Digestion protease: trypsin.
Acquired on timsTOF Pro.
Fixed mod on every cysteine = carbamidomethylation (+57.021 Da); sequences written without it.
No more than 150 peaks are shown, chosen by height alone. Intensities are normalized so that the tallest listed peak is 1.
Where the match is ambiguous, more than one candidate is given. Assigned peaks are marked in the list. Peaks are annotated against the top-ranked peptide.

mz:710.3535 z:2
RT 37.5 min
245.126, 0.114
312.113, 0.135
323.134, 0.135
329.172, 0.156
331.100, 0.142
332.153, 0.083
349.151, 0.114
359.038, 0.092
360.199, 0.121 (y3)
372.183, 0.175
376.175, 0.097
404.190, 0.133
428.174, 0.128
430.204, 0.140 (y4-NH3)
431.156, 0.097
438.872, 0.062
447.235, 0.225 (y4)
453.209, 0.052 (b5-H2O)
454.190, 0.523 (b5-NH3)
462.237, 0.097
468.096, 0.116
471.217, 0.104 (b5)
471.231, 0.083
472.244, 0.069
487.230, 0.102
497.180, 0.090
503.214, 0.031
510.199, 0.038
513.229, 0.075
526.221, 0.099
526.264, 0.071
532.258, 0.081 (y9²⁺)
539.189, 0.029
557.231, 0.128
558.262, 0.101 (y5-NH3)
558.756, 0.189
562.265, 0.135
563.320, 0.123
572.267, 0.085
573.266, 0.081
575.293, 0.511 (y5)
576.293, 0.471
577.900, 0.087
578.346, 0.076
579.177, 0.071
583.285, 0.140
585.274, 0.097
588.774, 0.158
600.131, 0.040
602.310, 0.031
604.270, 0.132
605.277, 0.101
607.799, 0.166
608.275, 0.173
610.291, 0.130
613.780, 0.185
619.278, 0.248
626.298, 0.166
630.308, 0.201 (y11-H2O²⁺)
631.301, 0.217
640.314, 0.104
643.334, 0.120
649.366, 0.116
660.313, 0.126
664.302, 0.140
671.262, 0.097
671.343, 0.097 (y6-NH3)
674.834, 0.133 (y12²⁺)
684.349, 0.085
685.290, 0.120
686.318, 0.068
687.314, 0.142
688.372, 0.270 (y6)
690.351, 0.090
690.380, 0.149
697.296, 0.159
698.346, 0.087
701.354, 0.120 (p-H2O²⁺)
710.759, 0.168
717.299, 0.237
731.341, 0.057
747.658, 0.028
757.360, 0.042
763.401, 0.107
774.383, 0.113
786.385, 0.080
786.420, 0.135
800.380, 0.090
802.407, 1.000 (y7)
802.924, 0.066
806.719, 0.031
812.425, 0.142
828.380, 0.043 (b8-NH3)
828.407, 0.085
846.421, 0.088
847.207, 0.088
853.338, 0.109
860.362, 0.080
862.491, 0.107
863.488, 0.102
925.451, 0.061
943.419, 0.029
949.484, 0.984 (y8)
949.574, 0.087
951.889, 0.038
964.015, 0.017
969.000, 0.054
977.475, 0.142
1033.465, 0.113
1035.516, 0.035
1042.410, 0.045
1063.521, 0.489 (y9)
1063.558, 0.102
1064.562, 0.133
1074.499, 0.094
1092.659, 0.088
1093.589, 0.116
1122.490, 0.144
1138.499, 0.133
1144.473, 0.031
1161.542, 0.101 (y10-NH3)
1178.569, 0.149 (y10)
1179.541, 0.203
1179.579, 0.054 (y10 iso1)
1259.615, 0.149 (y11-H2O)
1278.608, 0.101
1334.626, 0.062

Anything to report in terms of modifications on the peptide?
The answer is no.

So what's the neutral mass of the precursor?
The expression (m/z − 1.00728) × 2 evaluates to 1418.692 Da.

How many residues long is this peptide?
Peptide length = 13 residues.

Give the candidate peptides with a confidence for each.
AAVDNFNIQSNAR [99%]

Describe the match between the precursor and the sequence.
Taking 710.3524 as the calculated m/z, the error equals +1.6 ppm.

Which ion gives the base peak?
The ion observed at m/z 802.407 is y7. It represents the last 7 residues (NIQSNAR), charge 1+.